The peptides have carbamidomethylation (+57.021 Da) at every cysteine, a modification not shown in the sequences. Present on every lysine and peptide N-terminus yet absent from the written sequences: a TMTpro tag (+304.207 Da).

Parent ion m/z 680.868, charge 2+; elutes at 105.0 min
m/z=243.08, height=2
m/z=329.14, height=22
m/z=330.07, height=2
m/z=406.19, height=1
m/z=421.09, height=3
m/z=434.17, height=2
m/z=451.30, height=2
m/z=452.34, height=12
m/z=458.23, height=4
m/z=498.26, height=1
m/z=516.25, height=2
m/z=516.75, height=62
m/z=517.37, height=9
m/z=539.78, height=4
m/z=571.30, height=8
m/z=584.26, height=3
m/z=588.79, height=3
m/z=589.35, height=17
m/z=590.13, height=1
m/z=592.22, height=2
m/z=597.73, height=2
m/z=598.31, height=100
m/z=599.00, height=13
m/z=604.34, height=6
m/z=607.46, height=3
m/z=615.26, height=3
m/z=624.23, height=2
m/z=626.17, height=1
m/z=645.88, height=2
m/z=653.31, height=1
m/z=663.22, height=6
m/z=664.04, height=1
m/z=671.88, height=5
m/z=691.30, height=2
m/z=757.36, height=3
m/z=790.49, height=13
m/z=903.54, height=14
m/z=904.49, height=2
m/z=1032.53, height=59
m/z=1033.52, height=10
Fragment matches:
329.14 y2
458.23 y3
571.30 y4
604.34 b3
671.88 precursor-H2O 2+
691.30 b4
757.36 y6
790.49 b5
903.54 b6
904.49 b6 isotope
1032.53 b7
1033.52 b7 isotope
Hits: {"EGLSVLEYF": "99%"}
Modified residues: only the fixed ones; Calculated mass: 1359.7247 Da; Matched intensity: 36%; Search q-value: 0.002; Taxon: Streptomyces formicae; Peptide ends: one end was not made by the enzyme; Order not fixed by the main ion series: E1-L3, Y8-F9

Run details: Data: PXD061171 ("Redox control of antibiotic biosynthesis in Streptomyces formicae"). Taxonomy: Streptomyces formicae. Proteins were proteolysed with trypsin. Acquisition details: instrument Orbitrap Eclipse, fragmentation CID. Fragment masses are of low resolution, good to about 0.5 m/z.